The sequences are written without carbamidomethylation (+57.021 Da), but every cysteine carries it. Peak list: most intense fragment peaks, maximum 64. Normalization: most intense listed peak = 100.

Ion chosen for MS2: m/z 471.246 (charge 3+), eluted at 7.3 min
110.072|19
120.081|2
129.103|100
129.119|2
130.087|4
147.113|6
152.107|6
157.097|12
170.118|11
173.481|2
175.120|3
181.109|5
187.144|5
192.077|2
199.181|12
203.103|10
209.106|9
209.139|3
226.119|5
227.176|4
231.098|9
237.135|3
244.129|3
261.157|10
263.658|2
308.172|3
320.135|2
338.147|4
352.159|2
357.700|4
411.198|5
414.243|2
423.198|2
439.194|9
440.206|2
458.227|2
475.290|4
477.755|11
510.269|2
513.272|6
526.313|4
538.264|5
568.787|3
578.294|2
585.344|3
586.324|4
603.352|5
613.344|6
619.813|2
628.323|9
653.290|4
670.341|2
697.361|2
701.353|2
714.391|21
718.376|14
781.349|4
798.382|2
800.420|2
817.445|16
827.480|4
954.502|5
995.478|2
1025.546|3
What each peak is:
m/z 147.113: y1 +K
m/z 261.157: y2 +N
m/z 475.290: y3 +K[hydroxyisobutyryl]
m/z 603.352: y4 +Q
m/z 718.376: y5 +D
m/z 817.445: y6 +V
m/z 954.502: y7 +H
m/z 477.755: y7++
m/z 1025.546: y8 +A
m/z 513.272: y8++
m/z 628.323: y10++ +TE
m/z 157.097: b2 +GV
m/z 458.227: b5 +TEA
m/z 130.087: y1-NH3
m/z 244.129: y2-NH3
m/z 586.324: y4-NH3
m/z 701.353: y5-NH3
m/z 800.420: y6-NH3
m/z 568.787: y9-H2O++
m/z 619.813: y10-NH3++
m/z 129.103: a2
m/z 181.109: int(AH-CO)
m/z 203.103: int(TE-CO)
m/z 209.106: int(AH)
m/z 209.139: int(HV-CO)
m/z 231.098: int(TE)
m/z 237.135: int(HV)
m/z 308.172: int(AHV)
m/z 320.135: int(EAH-H2O)
m/z 338.147: int(EAH)
m/z 423.198: int(AHVD)
m/z 439.194: int(TEAH)
m/z 110.072: H immonium
Leading candidate: GVTEAHVDQK[hydroxyisobutyryl]NK
Confidence in the match: probable
Competing matches: none
Molecular formula: C59H98N18O22 | Monoisotopic mass: 1410.7103 Da | Intensity explained: 69% | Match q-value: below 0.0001 | Residues whose order the peaks leave open: G1-V2, T3-E4

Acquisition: Sample organism: Mus musculus. The protease here was trypsin. Instrument = Q Exactive Plus; fragmentation = HCD.